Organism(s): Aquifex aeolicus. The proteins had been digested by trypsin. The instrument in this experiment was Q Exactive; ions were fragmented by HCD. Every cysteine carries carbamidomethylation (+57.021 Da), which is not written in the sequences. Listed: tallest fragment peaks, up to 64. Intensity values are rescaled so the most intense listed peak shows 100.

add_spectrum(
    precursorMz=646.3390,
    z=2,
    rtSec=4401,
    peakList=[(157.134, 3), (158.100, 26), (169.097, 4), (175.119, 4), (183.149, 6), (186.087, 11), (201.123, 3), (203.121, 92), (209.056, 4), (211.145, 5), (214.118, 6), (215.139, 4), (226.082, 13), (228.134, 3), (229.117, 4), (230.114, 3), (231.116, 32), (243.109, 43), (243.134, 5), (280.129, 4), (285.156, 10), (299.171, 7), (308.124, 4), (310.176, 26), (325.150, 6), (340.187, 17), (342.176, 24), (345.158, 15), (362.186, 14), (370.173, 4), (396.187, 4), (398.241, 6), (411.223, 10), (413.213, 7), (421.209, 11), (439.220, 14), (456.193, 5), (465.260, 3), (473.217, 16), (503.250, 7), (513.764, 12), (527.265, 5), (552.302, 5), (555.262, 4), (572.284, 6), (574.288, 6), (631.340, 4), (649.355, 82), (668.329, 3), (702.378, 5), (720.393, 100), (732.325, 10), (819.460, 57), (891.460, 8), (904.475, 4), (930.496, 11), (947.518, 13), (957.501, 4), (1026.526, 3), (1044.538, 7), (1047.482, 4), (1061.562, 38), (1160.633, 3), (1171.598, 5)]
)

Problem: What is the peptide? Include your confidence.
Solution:
1. MVNQVAPIEYK (prob. 99%)

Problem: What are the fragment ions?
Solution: 169.10 is AP internal, 183.15 is PI-28 internal, 203.12 is a2, 211.15 is PI internal, 214.12 is VN internal, 215.14 is IE-28 internal, 228.13 is QV internal, 231.12 is b2, 243.11 is NQ internal, 243.13 is IE internal, 299.17 is QVA internal, 310.18 is y2, 340.19 is PIE internal, 342.18 is VNQ internal, 345.16 is b3, 411.22 is APIE internal, 413.21 is NQVA internal, 421.21 is y3-18, 439.22 is y3, 456.19 is b4-17, 465.26 is y8-18^2, 473.22 is b4, 503.25 is PIEY internal, 552.30 is y4, 555.26 is b5-17, 572.28 is b5, 631.34 is y5-18, 649.36 is y5, 702.38 is y6-18, 720.39 is y6, 819.46 is y7, 930.50 is y8-17, 947.52 is y8, 1044.54 is y9-17, 1061.56 is y9, 1160.63 is y10

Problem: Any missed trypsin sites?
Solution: Missed sites: 0.